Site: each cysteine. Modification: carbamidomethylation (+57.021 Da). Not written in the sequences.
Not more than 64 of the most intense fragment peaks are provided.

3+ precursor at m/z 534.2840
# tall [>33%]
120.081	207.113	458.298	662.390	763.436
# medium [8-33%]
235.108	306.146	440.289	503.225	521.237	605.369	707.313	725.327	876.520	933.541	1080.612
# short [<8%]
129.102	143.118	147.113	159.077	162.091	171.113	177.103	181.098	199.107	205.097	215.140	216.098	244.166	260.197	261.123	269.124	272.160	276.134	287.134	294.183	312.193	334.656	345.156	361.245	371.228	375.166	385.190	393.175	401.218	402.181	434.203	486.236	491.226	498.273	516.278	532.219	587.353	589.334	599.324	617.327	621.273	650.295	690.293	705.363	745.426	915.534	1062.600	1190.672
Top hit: SFASQFGITGFPTIK
Reliability: 99%
Not ruled out: n/a
Modified residues: none; Formula: C76H113N17O21; Theoretical neutral mass: 1599.8297 Da; Precursor error: +0.3 ppm; Bonds covered: 13 of 14; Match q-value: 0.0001; Species: Trichoplusia ni; Precursor neutral mass: 1599.830 Da; Order taken from the database: S1-F2
Matched peaks:
120.081: imm. F
129.102: y1-H2O
143.118: int(GI-CO)
147.113: y1
159.077: int(AS)
171.113: int(GI)
177.103: int(FG-CO)
181.098: int(PT-H2O)
199.107: int(PT)
205.097: int(FG)
207.113: a2
215.140: int(IT)
216.098: int(SQ)
235.108: b2
260.197: y2
269.124: int(ASQ-H2O)
272.160: int(GIT)
276.134: int(QF)
287.134: int(ASQ)
294.183: y5-H2O++
306.146: b3
312.193: int(PTI)
361.245: y3
375.166: b4-H2O
393.175: b4
434.203: int(FASQ)
440.289: y4-H2O
458.298: y4
503.225: b5-H2O
521.237: b5
587.353: y5-H2O
605.369: y5
650.295: b6-H2O
662.390: y6
707.313: b7-H2O
725.327: b7
745.426: y7-H2O
763.436: y7
876.520: y8
915.534: y9-H2O
933.541: y9
1062.600: y10-H2O
1080.612: y10

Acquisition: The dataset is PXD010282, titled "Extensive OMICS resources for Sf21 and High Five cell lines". The study's record names Spodoptera frugiperda and Trichoplusia ni. Recorded for this sample: strain: High Five; material: cells; extract: tryptic peptides, high pH reversed-phase prefractionated; method: MaxQuant Andromeda peak list, HCD FTMS. The protease used was trypsin. Fragment m/z values are singly charged equivalents where a charge could be assigned, and as recorded otherwise.